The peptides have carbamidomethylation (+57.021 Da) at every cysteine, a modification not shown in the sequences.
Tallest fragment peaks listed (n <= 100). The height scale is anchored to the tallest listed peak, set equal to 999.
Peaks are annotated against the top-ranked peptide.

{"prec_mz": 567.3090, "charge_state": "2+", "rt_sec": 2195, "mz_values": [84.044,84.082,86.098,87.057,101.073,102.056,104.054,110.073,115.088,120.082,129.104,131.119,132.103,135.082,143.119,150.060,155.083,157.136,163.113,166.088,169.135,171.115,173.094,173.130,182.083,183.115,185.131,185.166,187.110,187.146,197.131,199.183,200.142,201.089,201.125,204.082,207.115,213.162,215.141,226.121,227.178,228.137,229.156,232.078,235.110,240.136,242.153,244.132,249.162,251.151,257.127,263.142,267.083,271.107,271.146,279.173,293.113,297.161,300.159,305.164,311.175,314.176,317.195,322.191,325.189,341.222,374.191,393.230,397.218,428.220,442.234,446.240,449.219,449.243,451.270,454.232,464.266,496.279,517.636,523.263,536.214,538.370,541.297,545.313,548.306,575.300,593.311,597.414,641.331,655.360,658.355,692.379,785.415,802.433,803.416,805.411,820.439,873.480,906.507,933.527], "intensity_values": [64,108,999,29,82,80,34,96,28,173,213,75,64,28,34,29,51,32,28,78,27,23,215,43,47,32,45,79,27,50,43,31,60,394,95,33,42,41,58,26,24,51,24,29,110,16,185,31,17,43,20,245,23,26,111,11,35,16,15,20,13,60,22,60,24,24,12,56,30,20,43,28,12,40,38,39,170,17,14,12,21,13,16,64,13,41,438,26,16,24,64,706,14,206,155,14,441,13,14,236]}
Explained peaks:
166.088	y1+ +F
322.191	y2+ +R
393.230	y3+ +A
464.266	y4+ +A
593.311	y5+ +E
297.161	y5++
692.379	y6+ +V
820.439	y7+ +Q
933.527	y8+ +I
201.089	b2+ +AE
314.176	b3+ +I
442.234	b4+ +Q
305.164	y2-NH3+
575.300	y5-H2O+
802.433	y7-H2O+
803.416	y7-NH3+
173.094	a2+
200.142	int. QV-CO
228.137	int. QV
242.153	int. IQ
300.159	int. VEA
341.222	int. IQV
428.220	int. QVEA
84.044	imm E-H2O
86.098	imm L/I
101.073	imm Q
102.056	imm E
120.082	imm F
Top candidate: AEIQVEAARF, probability 99%
Modifications: none; Molecular formula: C50H80N14O16; Theoretical neutral mass: 1132.5877 Da; Precursor error: +13.9 ppm; Cleavages seen: 8 of 9; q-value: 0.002; Measured neutral mass: 1132.603 Da

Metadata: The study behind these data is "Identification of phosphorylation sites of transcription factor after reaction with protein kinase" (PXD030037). Sample from Malus domestica. Recorded for this sample: extract: in-gel chymotrypsin digest. For digestion, chymotrypsin was used. For these measurements the instrument was Q Exactive.